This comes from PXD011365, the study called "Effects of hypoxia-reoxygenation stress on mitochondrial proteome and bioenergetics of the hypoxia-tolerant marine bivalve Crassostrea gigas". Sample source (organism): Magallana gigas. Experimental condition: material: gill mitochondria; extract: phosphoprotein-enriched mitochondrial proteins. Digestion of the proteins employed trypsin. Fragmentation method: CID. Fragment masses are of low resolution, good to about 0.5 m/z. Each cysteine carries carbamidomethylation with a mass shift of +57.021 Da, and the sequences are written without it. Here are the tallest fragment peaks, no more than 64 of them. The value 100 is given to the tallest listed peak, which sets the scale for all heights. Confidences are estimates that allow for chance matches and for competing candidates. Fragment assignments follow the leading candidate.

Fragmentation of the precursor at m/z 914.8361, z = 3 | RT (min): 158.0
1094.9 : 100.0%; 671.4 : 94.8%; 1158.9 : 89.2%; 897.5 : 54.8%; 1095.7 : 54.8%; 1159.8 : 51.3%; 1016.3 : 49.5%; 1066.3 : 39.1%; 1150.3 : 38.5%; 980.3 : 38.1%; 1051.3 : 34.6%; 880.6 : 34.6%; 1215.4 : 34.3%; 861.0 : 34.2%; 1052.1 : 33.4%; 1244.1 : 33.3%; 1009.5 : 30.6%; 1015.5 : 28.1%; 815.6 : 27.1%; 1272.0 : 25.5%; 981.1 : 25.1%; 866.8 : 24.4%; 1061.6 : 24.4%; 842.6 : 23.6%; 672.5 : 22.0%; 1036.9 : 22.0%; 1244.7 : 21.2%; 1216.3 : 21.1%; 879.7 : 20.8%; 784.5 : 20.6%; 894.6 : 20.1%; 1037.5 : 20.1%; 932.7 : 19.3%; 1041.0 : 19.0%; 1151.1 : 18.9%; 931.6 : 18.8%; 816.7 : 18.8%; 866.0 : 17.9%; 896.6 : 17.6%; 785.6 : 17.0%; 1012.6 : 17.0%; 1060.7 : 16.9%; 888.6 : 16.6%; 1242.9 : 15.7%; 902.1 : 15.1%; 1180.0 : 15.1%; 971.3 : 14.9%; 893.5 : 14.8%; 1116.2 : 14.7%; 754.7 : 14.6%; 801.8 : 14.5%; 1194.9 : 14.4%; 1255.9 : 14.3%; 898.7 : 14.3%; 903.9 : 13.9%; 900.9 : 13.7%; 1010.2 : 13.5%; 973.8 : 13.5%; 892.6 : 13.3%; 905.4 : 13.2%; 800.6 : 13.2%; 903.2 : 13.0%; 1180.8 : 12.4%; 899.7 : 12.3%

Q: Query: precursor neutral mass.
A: 2741.486 Da, i.e. (m/z − 1.00728) × 3.

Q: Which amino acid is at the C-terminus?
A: That is lysine (K).

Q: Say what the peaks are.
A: 671.4: y6; 931.6: y8 +FI; 1060.7: y9 +E; 815.6: y14(2+); 866.0: y15(2+) +T; 1015.5: y18(2+) +AEV; 1051.3: y19(2+) +A; 1094.9: y20(2+) +S; 1158.9: y21(2+) +Q; 1215.4: y22(2+) +L; 1272.0: y23(2+) +L; 1012.6: b10; 1036.9: b19(2+); 784.5: y7 or b8; 980.3: y17(2+) or b18(2+); 672.5: y6 13C

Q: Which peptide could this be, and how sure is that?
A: {"AELLQSAAEVTAEKLQEFIPNLLSK": 0.99}

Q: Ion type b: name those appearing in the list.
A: b10 and b19.